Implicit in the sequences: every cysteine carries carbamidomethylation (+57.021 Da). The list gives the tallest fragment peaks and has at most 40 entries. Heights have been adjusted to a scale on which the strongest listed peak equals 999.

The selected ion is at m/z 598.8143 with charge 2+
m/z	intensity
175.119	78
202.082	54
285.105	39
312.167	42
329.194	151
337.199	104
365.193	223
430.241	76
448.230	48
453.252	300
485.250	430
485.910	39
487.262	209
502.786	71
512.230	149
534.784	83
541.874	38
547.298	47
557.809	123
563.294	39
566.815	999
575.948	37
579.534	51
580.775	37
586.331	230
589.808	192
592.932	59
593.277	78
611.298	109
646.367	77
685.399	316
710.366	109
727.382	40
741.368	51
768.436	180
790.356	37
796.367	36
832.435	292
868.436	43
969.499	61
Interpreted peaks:
- 175.119: y(1) +R
- 329.194: y(3) +PG
- 430.241: y(4) +T
- 487.262: y(5) +G
- 586.331: y(6) +V
- 685.399: y(7) +V
- 832.435: y(8) +M[+15.9949]
- 969.499: y(9) +H
- 485.250: y(9)^2+
- 534.784: y(10)^2+ +V
- 563.294: y(11)^2+ +G
- 365.193: b(4)
- 512.230: b(5) +M[+15.9949]
- 611.298: b(6) +V
- 710.366: b(7) +V
- 868.436: b(9) +GT
- 312.167: y(3)-NH3
- 768.436: y(8)-CH4SO
- 453.252: y(9)-CH4SO^2+
- 502.786: y(10)-CH4SO^2+
- 448.230: b(5)-CH4SO
- 547.298: b(6)-CH4SO
- 646.367: b(7)-CH4SO
- 337.199: a(4)
- 566.815: prec-CH4SO^2+
- 589.808: prec-H2O^2+
Assignment: AGVHM[+15.9949]VVGTPGR (confidence 99%)
Bond coverage: 10 of 11 | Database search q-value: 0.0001 | Source protein: RNA helicase (TGME49_250770, A0A125YLG2) | Organism: Toxoplasma gondii | Neutral mass: 1195.614 Da

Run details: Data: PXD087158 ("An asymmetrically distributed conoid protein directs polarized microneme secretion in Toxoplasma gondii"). Organism of origin: Toxoplasma gondii ME49. Proximity-labelling proteomics in Toxoplasma gondii to map protein neighbourhoods of the inner conoid. CF5-TurboID samples were compared with cytosolic TurboID controls, and N- and C-terminal ICAT TurboID fusions were compared with matching controls, with two to three biological replicates each. Conditions of this sample: extract: streptavidin enrichment of biotinylated proteins, in-gel tryptic digest. enzyme=trypsin.